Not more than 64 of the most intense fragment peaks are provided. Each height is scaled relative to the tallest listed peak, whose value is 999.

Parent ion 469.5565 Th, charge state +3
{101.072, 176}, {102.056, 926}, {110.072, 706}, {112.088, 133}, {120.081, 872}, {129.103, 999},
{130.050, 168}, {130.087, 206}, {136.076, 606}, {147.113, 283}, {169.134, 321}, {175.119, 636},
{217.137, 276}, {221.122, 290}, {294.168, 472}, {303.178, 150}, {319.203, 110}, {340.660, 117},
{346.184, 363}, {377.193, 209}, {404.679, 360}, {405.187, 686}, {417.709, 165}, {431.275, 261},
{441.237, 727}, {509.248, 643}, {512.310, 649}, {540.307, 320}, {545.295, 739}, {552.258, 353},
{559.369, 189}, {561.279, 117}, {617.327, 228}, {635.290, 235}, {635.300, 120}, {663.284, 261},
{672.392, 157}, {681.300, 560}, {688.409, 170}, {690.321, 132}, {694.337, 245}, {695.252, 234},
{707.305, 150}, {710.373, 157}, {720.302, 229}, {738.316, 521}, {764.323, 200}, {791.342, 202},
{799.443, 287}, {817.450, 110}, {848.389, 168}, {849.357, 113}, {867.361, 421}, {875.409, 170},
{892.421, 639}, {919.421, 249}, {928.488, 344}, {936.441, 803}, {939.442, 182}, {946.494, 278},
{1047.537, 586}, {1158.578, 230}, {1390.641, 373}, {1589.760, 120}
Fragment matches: {"175.119": "y1", "346.184": "y3", "509.248": "y4", "681.300": "y6", "738.316": "y7", "867.361": "y8", "294.168": "b2", "441.237": "b3", "221.122": "b3++", "540.307": "b4", "663.284": "y6-H2O", "720.302": "y7-H2O", "849.357": "y8-H2O", "512.310": "a4", "102.056": "immonium E", "110.072": "immonium H", "112.088": "immonium R-NH3", "120.081": "immonium F", "136.076": "immonium Y"}
Peptide: RHFVEGGDYGNR
Est. probability: 99%
PTMs: none | Elemental formula: C60H87N21O19 | Precursor error: -0.7 ppm | Share of listed intensity explained: 43% | Bonds covered: 8 of 11 | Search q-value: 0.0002 | Order not fixed by the main ion series: R1-H2, G7-D8, G10-N11

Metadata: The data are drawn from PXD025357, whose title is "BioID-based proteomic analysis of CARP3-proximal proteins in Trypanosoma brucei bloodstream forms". Organism: Trypanosoma brucei. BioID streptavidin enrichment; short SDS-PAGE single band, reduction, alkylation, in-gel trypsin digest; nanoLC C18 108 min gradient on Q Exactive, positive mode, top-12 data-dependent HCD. Conditions of this sample: material: cells; time: bloodstream form. Protein cleavage by trypsin. Acquisition was done on Q Exactive. Charge deconvolution was applied to those fragments whose charge was readable.